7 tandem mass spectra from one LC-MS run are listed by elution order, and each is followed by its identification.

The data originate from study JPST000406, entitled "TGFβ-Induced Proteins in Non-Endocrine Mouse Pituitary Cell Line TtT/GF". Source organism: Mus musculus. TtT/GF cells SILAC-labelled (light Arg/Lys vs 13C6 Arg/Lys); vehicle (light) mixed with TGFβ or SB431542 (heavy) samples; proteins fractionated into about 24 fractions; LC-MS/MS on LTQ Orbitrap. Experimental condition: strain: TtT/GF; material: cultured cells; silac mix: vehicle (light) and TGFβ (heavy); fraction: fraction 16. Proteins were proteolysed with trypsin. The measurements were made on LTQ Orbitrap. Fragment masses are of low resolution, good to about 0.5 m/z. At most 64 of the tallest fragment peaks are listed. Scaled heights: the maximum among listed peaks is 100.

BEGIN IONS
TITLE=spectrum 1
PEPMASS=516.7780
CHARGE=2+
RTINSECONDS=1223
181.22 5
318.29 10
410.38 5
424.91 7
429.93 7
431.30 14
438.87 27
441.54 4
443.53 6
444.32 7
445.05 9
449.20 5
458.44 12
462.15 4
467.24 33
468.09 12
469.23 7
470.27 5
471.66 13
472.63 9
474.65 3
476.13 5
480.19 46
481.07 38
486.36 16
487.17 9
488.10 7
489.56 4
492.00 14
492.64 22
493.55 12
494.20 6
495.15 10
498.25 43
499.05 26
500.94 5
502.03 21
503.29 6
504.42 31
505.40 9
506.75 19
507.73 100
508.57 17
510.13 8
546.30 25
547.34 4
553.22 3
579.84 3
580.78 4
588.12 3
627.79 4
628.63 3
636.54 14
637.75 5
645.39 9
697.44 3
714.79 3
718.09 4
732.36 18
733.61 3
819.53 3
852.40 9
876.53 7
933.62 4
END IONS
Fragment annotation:
- 507.73: prec-H2O 2+
- 467.24: y9 2+
- 438.87: y8 2+
- 546.30: y4
- 732.36: y6
- 431.30: y3
- 318.29: y2
- 645.39: y5
- 852.40: b9
- 876.53: y8
- 181.22: y1
- 410.38: y7 2+
- 547.34: y4 M+1
- 933.62: y9
- 697.44: b8-H2O
- 819.53: y7
Assignment: VGGSSVDLHR(+6)
Certainty: very high
Formula: C36[13C]6H71N15O15; Bonds covered: 9 of 9; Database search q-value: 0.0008; Measured neutral mass: 1031.541 Da

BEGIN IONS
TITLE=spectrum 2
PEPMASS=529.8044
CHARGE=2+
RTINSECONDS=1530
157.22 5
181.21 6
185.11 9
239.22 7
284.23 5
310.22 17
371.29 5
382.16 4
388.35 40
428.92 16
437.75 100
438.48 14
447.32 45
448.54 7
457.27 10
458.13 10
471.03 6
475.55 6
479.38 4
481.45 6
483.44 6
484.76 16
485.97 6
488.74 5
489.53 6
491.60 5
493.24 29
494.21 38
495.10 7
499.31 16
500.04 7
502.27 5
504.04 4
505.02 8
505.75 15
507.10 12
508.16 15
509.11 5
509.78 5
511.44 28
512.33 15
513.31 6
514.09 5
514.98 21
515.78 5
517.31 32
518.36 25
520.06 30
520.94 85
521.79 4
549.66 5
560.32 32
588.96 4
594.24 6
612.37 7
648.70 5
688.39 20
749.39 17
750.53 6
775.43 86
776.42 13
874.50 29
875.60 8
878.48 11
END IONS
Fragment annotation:
- 437.75: y7 2+
- 775.43: y6
- 520.94: prec-H2O 2+
- 447.32: y3
- 388.35: y6 2+
- 494.21: y8 2+
- 560.32: y4
- 874.50: y7
- 688.39: y5
- 749.39: b7
- 310.22: y2
- 499.31: b5
- 428.92: y7-H2O 2+
- 776.42: y6 M+1
- 878.48: b8
- 185.11: b2
- 875.60: y7 M+1
- 612.37: b6
- 181.21: y1
- 750.53: b7 M+1
- 284.23: b3
- 157.22: a2
- 371.29: b4
Assignment: ALVSQLHER(+6)
Certainty: very high
Formula: C39[13C]6H77N15O14; Bonds covered: 8 of 8; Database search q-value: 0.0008; Measured neutral mass: 1057.594 Da

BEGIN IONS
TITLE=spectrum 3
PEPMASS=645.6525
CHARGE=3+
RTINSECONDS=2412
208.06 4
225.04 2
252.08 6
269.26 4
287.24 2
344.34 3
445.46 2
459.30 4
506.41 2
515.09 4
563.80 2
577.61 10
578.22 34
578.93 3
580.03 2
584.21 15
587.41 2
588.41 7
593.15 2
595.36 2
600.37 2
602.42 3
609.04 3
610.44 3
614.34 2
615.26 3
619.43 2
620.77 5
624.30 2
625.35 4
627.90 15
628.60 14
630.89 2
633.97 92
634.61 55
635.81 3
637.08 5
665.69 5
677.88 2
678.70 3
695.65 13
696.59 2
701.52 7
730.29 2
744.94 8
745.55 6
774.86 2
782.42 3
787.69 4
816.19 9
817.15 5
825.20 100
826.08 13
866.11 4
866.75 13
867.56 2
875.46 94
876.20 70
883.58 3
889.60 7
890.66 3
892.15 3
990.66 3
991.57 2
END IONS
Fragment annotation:
- 825.20: y14 2+ or b15 2+
- 875.46: y15 2+
- 584.21: y15 3+
- 695.65: y12 2+
- 866.75: y15-H2O 2+
- 577.61: y10 2+
- 816.19: b15-H2O 2+ or y14-H2O 2+
- 744.94: y13 2+
- 889.60: y8
- 701.52: y6
- 588.41: y5
- 459.30: y4
- 890.66: y8 M+1
- 344.34: y3
- 892.15: b16 2+
- 782.42: b7
- 990.66: y9
- 991.57: y9 M+1
Assignment: GQTC(cam)VVHYTGMLEDGK(+6)K(+6)
Certainty: very high
Formula: C69[13C]12H131N23O27S2; Bonds covered: 11 of 16; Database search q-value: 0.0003; Measured neutral mass: 1933.936 Da

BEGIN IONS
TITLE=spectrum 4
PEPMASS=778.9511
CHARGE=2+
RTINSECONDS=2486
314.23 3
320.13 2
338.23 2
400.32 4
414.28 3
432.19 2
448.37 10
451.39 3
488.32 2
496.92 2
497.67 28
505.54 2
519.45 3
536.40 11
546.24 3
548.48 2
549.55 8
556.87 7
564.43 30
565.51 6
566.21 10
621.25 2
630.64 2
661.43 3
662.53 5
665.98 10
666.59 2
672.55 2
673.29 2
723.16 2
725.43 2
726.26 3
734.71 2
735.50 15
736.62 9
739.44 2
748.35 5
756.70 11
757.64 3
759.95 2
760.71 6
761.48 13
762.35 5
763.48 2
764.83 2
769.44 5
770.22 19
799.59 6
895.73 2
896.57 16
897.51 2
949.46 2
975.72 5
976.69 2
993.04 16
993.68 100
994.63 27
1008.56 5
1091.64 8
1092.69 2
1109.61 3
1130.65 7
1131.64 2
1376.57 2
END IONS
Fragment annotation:
- 993.68: y9
- 564.43: b5
- 497.67: y9 2+
- 994.63: y9 M+1
- 770.22: prec-H2O 2+
- 896.57: y8
- 536.40: a5
- 448.37: y4
- 566.21: y10 2+
- 665.98: y12 2+
- 549.55: y5
- 1091.64: b10-H2O
- 1130.65: y10
- 799.59: y7
- 565.51: b5 M+1
- 662.53: y6
- 975.72: y9-H2O
- 1008.56: b9
- 400.32: y7 2+
- 661.43: b6
- 1109.61: b10
- 897.51: y8 M+1
- 630.64: y11 2+
- 1131.64: y10 M+1
Assignment: LLAEHPPHLTPGIR(+6)
Certainty: very high
Formula: C65[13C]6H115N21O18; Bonds covered: 9 of 13; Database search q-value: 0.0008; Measured neutral mass: 1555.888 Da

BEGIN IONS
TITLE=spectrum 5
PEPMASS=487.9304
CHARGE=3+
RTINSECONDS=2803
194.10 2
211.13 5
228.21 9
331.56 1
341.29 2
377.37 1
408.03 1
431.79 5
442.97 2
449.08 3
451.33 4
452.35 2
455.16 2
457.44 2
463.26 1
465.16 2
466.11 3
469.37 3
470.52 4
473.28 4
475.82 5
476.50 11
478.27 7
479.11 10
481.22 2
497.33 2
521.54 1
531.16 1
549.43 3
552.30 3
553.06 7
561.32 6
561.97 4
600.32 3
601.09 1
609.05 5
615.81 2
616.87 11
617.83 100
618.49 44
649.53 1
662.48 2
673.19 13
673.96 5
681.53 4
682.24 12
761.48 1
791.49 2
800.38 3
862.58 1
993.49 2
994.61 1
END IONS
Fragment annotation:
- 617.83: y11 2+
- 673.19: y12-H2O 2+
- 682.24: y12 2+
- 228.21: b2
- 478.27: y4
- 561.32: y10 2+
- 211.13: b2-NH3
- 431.79: y8 2+
- 451.33: b4-H2O
- 469.37: b4
- 600.32: b5
- 549.43: y5
- 800.38: b7
- 993.49: y9
- 662.48: y6
- 341.29: b3
- 791.49: y7
- 994.61: y9 M+1
Assignment: VQLQMAELATSHK(+6)
Certainty: very high
Formula: C56[13C]6H106N18O20S; Bonds covered: 9 of 12; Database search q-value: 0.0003; Measured neutral mass: 1460.769 Da

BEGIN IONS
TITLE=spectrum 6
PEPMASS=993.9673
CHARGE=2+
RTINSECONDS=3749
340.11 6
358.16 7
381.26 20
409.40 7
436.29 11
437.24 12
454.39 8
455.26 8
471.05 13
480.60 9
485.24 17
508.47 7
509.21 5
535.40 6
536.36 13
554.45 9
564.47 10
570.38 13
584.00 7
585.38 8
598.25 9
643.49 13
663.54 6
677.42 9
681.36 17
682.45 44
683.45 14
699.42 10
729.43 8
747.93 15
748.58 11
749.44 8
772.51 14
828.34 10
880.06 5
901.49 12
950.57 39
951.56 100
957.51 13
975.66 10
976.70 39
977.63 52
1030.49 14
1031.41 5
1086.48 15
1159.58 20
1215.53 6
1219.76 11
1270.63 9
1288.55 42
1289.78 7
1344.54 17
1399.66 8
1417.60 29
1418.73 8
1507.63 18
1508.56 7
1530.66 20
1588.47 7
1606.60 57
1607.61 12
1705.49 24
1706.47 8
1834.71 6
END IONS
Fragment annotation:
- 1606.60: b13
- 1288.55: y10
- 1417.60: y11
- 381.26: y3
- 1159.58: y9
- 1530.66: y12
- 1507.63: b12
- 1344.54: b11
- 681.36: b6-H2O
- 1086.48: b9
- 1030.49: y8
- 772.51: y6
- 957.51: b8
- 570.38: b5
- 643.49: y5
- 901.49: y7
- 1607.61: b13 M+1
- 699.42: b6
- 828.34: b7
- 1270.63: y10-H2O
- 1399.66: y11-H2O
- 1418.73: y11 M+1
- 358.16: b3
- 1508.56: b12 M+1
- 340.11: b3-H2O
- 1834.71: b15
- 1215.53: b10
- 880.06: y14 2+
- 1031.41: y8 M+1
Assignment: VEEVLEEEEEEYVVEK(+6)
Certainty: very high
Formula: C80[13C]6H133N17O36; Bonds covered: 13 of 15; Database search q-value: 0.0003; Measured neutral mass: 1985.920 Da

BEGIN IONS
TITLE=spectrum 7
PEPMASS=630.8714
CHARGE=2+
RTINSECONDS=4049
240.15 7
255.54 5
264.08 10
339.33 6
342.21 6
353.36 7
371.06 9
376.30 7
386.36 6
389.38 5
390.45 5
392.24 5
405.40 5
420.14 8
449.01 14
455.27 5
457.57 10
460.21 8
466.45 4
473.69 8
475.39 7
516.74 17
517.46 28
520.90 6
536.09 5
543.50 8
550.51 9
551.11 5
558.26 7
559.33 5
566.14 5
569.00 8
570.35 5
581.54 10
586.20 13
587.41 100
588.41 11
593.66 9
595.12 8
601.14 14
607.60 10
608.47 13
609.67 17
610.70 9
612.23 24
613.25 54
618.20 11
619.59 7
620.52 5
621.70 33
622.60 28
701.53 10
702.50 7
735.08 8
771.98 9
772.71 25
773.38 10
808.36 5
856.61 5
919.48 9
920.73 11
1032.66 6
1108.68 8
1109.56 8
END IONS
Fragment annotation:
- 587.41: y5
- 621.70: prec-H2O 2+
- 772.71: y7
- 516.74: y9 2+
- 588.41: y5 M+1
- 701.53: y6
- 773.38: b7
- 919.48: y8
- 1108.68: b10
- 342.21: b3
- 1032.66: y9
- 389.38: y3
- 570.35: y5-NH3
Assignment: LDLFANVVHVK(+6)
Certainty: very high
Formula: C53[13C]6H95N15O15; Bonds covered: 8 of 10; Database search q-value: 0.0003; Measured neutral mass: 1259.728 Da